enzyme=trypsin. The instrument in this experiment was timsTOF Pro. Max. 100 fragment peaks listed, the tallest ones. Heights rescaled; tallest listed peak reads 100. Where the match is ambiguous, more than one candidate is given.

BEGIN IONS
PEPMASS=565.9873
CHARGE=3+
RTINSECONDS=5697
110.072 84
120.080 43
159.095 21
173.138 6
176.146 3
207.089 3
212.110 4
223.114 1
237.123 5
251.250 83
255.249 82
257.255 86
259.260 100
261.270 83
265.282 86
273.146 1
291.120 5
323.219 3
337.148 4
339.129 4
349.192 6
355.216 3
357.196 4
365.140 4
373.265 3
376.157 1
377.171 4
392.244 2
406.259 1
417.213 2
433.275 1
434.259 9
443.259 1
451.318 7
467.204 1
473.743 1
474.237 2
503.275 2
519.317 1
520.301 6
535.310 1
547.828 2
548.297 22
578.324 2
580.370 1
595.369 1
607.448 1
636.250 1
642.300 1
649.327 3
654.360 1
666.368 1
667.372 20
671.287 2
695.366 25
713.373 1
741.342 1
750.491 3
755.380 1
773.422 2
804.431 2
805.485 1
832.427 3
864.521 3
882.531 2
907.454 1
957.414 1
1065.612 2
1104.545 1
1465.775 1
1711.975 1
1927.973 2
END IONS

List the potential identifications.
(+304.21)-ENFHNWLK(+304.21)
ID confidence: 98%

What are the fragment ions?
110.07 [immonium H]; 120.08 [immonium F]; 695.37 [b3]; 548.30 [b2]; 667.37 [a3]; 434.26 [b1]; 451.32 [y1]; 520.30 [a2]; 832.43 [b4]; 864.52 [y4]; 750.49 [y3]; 804.43 [a4]; 406.26 [a1]; 473.74 [b5^2]

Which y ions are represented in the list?
y1, y3 and y4.